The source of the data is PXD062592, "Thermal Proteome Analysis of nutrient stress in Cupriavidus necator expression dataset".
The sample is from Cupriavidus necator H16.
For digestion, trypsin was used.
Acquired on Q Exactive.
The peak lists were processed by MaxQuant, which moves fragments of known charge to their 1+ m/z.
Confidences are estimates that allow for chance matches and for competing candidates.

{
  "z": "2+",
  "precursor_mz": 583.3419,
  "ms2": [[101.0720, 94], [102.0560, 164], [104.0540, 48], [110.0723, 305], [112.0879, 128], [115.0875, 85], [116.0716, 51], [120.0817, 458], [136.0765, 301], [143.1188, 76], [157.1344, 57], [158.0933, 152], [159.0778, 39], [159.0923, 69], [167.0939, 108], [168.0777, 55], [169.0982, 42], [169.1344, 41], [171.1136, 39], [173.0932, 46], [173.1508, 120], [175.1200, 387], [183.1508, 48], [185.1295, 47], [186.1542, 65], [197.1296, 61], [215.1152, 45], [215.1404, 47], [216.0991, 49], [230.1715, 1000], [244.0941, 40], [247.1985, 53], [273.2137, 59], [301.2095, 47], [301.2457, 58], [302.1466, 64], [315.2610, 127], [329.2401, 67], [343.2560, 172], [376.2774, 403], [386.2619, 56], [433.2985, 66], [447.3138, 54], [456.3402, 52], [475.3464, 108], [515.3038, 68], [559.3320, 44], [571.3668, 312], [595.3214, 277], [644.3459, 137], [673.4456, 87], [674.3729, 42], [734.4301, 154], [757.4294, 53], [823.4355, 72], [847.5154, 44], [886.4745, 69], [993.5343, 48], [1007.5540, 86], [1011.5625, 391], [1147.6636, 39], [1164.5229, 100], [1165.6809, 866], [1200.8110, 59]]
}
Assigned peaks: y1 +R at 175.12 | y5 at 595.32 | y7 +LD at 823.44 | b1 +[TMT6plex]-L at 343.26 | b2 +L at 456.34 | b3 +D at 571.37 | b4 +Y at 734.43 | b5 +L at 847.52 | y1-NH3 at 158.09 | y2-NH3 at 215.12 | y3-NH3 at 302.15 | a1 at 315.26 | parent at 1165.68 | immonium R-NH3 at 112.09 | immonium Y at 136.08 | tag ion at 230.17
Best hit: [TMT6plex]-LLDYLSGR (0.98)
Modified residues: a TMT 6/10/11-plex tag on the N-terminus
Formula: C50[13C]4H89N12[15N]O15
Calculated mass: 1164.6706 Da
Intensity explained: 48%
Cleavages seen: 6 of 7
Order not fixed by the main ion series: S6-G7